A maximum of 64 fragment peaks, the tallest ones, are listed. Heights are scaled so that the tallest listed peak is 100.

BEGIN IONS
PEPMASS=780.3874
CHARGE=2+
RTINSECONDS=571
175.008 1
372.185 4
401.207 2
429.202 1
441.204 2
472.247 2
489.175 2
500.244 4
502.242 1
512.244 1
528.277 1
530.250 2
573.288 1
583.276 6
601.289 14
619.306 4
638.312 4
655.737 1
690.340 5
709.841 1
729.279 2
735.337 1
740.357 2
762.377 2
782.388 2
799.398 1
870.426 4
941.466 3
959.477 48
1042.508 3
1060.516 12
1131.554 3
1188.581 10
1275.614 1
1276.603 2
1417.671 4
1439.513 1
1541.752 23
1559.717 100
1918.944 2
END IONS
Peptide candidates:
1. AAAASGATPTAATGEQGK, probability 0.99
Mods: none
Elemental formula: C63H106N20O26
Monoisotopic mass: 1558.7587 Da
Share of listed intensity explained: 47%
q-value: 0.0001
Identified fragments: [(372.19, "b5"), (429.20, "b6"), (472.25, "a7"), (500.24, "b7"), (583.28, "b8-H2O"), (601.29, "b8"), (619.31, "y6"), (638.31, "y14 2+"), (690.34, "y7"), (799.40, "b10"), (870.43, "b11"), (941.47, "b12"), (959.48, "y10"), (1042.51, "b13"), (1060.52, "y11"), (1131.55, "y12"), (1188.58, "y13"), (1275.61, "y14"), (1417.67, "y16")]

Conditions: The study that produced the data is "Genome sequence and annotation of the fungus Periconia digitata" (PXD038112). Organism(s): Periconia digitata. The protease used was trypsin. The mass spectrometer was timsTOF Pro.